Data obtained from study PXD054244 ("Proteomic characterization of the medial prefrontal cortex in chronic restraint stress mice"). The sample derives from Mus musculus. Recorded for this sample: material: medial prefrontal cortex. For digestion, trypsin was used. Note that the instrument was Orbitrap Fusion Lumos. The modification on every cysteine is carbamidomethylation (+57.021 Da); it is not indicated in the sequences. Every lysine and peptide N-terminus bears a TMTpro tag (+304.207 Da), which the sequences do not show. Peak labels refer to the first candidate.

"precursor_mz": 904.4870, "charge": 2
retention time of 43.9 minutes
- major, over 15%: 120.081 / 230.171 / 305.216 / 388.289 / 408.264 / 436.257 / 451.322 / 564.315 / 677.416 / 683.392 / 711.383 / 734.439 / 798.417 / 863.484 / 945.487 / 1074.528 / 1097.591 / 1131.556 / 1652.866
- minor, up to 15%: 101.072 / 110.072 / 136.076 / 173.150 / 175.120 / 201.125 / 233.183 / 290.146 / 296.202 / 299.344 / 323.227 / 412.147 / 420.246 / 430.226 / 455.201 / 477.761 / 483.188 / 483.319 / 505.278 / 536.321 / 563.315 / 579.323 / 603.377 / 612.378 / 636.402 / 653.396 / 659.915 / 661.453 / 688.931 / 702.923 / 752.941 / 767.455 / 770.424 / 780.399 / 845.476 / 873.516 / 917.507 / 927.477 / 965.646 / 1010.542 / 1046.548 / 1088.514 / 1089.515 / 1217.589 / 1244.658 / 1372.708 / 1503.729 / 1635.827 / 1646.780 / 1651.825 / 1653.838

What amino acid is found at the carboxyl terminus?
Lysine, K.

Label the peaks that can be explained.
451.322: y1 +K | 677.416: y3 +PE | 734.439: y4 +G | 863.484: y5 +E | 1010.542: y6 +F | 1097.591: y7 +S | 1244.658: y8 +F | 1372.708: y9 +Q | 436.257: b1 +M | 564.315: b2 +Q | 711.383: b3 +F | 798.417: b4 +S | 945.487: b5 +F | 1074.528: b6 +E | 1131.556: b7 +G | 845.476: y5-H2O | 780.399: b4-H2O | 927.477: b5-H2O | 408.264: a1 | 536.321: a2 | 683.392: a3 | 770.424: a4 | 101.072: Imm-Q | 120.081: Imm-F | 305.216: cleaved tag

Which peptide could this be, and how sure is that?
MQFSFEGPEK
ID confidence: firm
Other possibilities: none close

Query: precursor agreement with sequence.
We calculate m/z 904.4809, so the error is +6.8 ppm.

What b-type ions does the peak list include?
b1, b2, b3, b4, b5, b6 and b7.

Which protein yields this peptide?
IQ motif and SEC7 domain-containing protein 1 (Iqsec1, Q8R0S2), residues 176 to 185.

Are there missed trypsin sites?
Missed cleavages: none.